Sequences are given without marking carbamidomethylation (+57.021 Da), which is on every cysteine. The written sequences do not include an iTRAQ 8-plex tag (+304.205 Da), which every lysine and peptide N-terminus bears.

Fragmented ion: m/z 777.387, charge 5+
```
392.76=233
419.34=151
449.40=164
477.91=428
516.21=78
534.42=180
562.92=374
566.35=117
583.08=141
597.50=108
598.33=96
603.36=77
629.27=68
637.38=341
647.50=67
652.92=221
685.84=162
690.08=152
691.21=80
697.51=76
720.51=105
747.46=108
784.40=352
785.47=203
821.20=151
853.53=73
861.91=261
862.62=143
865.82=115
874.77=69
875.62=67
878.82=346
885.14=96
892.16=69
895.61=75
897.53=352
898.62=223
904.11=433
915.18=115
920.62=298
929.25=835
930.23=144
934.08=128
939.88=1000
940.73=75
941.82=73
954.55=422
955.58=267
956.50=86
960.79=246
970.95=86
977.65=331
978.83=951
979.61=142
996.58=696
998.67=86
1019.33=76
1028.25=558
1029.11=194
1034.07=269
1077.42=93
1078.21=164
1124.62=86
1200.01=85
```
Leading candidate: NFAM(ox)IGLGCGEGGEITVTDM(ox)DTIEKSNLNR
Probability: 99%
Mods: oxidation on M4 and oxidation on M20 | Chemical formula: C148[13C]14H268N44[15N]2O57S3 | Calculated monoisotopic mass: 3881.9059 Da | Share of listed intensity explained: 52% | Bond coverage: 17 of 29 | Residues the ladder does not order: C9-T16, T22-I23, E24-K25, N27-R30
Interpreted peaks:
939.88 y23+++
978.83 y14++
929.25 y13++
996.58 y25+++
954.55 b6+
897.53 b5+
784.40 b4+
878.82 y12++
637.38 b3+
1034.07 y26+++
955.58 b6+ isotope
898.62 b5+ isotope
785.47 b4+ isotope
690.08 y9++
419.34 b1+
821.20 y11++
583.08 y7++
566.35 b2+
747.46 y10++
1124.62 b8+
516.21 y4+
603.36 y5+

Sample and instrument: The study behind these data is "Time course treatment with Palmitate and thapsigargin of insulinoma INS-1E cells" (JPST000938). The specimen is from Rattus rattus. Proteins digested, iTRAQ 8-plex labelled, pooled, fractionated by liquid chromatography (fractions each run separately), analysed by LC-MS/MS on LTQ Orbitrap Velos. Experimental condition: material: INS-1E insulinoma cells; strain: INS-1E. The peptides come from proteins digested with trypsin. How were the spectra acquired? On LTQ Orbitrap Velos, using CID. Fragments were measured at unit resolution, so match them within 0.5 m/z.